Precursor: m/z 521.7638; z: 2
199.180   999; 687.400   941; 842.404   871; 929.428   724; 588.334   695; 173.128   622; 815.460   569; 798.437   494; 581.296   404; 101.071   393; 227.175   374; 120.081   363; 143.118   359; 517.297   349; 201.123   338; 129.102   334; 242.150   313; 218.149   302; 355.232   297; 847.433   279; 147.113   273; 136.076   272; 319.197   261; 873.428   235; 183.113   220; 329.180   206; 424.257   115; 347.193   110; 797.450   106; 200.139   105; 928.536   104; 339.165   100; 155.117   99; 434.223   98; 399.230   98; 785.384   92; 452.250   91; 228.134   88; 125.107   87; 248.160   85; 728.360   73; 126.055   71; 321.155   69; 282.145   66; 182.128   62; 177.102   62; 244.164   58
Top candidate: LSGGFFDATK
Certainty: high
Competing matches: n/a
Modified residues: none | Chemical formula: C48H71N11O15 | Calculated monoisotopic mass: 1041.5131 Da | Precursor mass error: -0.1 ppm | Cleavages seen: 9 of 9 | Taxon: Vibrio cholerae | Neutral mass: 1041.513 Da | Order not fixed by the main ion series: none
Explained peaks: imm. F 120.081, y1-H2O 129.102, y1 147.113, a2 173.128, b2-H2O 183.113, b2 201.123, y2 248.160, y5-H2O(2+) 282.145, y3 319.197, y4 434.223, y5 581.296, y6 728.360, y7 785.384, y8 842.404, y9 929.428

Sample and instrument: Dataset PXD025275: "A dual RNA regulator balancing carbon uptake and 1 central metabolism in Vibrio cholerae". Organism(s): Vibrio cholerae O1 biovar El Tor str. N16961. Digested with trypsin. Spectra were recorded on Q Exactive Plus using HCD fragmentation.